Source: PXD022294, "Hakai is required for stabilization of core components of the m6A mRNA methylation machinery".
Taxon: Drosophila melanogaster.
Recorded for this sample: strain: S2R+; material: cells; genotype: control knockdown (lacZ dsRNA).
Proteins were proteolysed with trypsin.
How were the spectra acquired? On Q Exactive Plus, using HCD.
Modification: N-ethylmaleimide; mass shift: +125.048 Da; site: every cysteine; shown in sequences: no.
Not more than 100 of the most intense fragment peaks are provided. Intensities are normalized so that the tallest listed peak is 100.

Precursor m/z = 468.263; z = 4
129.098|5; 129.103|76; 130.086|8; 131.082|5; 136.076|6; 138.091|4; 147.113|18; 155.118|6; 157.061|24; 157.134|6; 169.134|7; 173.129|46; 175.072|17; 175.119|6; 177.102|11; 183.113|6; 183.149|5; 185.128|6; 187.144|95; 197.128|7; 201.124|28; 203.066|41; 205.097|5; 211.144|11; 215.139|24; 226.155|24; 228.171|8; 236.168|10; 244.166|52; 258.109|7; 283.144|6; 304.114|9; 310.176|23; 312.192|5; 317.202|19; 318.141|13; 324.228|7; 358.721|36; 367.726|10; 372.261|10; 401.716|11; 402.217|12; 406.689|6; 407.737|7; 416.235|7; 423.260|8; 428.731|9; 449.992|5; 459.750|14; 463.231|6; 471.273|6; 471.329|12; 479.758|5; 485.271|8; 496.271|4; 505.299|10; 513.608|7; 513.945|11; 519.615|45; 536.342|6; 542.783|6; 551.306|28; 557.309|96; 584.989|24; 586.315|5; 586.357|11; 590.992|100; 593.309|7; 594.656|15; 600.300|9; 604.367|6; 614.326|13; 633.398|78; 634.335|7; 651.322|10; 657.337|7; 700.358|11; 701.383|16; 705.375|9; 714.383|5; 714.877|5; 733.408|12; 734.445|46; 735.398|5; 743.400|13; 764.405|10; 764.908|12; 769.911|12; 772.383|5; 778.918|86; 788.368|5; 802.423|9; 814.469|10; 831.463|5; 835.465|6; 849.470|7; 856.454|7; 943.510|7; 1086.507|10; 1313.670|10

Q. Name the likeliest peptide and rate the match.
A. VTIAEREKELDDVKPK
Reliability: very high, 99%

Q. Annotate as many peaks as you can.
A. y15+++ at 590.99, y14+++ at 557.31, y13++ at 778.92, y1-H2O at 129.10, y2 at 244.17, a2 at 173.13, y13+++ at 519.62, b2 at 201.12, y2-H2O at 226.16, y1 at 147.11, y6 at 701.38, y12++ at 743.40, y4 at 471.33, y13-H2O++ at 769.91, b12++ at 700.36, y5 at 586.36, y7 at 814.47, y4++ at 236.17, y3 at 372.26, y1-NH3 at 130.09, y7++ at 407.74, y8 at 943.51, b11-NH3++ at 634.34, y14++ at 835.47, b2-H2O at 183.11
Probably mixed in: SDTPLIYK [z=2] - b2 at 203.07, b3 at 304.11, y2 at 310.18, y3 at 423.26, y4 at 536.34, y5 at 633.40, y6 at 734.45, y7 at 849.47